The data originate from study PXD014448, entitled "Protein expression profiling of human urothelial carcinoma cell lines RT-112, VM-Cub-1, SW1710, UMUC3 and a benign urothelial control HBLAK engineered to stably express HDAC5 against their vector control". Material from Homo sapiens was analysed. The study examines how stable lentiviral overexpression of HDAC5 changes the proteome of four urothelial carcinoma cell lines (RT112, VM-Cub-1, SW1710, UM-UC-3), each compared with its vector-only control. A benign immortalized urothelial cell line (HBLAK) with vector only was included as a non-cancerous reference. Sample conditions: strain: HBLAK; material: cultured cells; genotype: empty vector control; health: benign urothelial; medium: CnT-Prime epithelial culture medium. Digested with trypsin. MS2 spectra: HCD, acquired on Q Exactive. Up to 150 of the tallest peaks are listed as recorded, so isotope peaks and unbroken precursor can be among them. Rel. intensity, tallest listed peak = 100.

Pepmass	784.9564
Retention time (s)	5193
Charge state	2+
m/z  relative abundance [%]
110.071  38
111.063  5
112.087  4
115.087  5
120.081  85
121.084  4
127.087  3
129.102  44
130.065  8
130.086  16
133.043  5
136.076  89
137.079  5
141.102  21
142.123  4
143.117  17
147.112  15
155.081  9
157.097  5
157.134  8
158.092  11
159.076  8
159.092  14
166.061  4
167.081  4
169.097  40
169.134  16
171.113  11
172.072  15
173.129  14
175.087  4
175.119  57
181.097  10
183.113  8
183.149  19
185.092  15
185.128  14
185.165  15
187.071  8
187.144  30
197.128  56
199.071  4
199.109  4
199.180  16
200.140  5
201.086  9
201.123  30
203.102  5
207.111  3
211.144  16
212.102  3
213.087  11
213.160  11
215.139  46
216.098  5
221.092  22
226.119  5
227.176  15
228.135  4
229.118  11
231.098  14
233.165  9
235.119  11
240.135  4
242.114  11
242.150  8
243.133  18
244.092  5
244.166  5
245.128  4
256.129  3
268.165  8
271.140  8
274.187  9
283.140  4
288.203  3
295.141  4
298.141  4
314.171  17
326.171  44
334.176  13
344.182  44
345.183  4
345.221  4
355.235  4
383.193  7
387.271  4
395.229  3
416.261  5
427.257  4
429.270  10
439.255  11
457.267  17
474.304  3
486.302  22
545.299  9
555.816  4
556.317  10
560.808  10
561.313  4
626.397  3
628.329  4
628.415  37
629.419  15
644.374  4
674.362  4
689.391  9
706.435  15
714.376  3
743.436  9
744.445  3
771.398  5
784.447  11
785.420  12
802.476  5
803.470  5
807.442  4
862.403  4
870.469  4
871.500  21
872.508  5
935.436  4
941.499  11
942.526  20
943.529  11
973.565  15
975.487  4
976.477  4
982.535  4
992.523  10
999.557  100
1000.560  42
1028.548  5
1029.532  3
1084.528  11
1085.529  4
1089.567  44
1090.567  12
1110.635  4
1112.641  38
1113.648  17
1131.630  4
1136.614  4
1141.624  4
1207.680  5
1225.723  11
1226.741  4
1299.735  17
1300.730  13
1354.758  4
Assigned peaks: 175.119 is y1; 274.187 is y2; 387.271 is y3; 628.415 is y6; 743.436 is y7; 871.500 is y8; 999.557 is y10; 1112.641 is y11; 1225.723 is y12; 1354.758 is y13; 215.139 is b2; 344.182 is b3; 457.267 is b4; 941.499 is b9; 158.092 is y1-NH3; 982.535 is y10-NH3; 197.128 is b2-H2O; 326.171 is b3-H2O; 439.255 is b4-H2O; 187.144 is a2; 429.270 is a4; 242.150 is internal LGA; 244.092 is internal DGA; 355.235 is internal LLGA; 112.087 is R-NH3 immonium; 345.183 is b3 M+1; 629.419 is y6 M+1; 744.445 is y7 M+1; 872.508 is y8 M+1; 1000.560 is y10 M+1; 1113.648 is y11 M+1
Possible sequences:
- LTELLGAQDGALLVR	0.99
Modified residues: none; Error: +3.1 ppm; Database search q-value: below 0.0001; Species: Homo sapiens; Observed mass: 1567.898 Da
Probable second peptide in the scan: YGLFPANYVELRQ (2+), giving 221.092 is b2; 334.176 is b3; 416.261 is y3; 644.374 is y5; 1089.567 is y9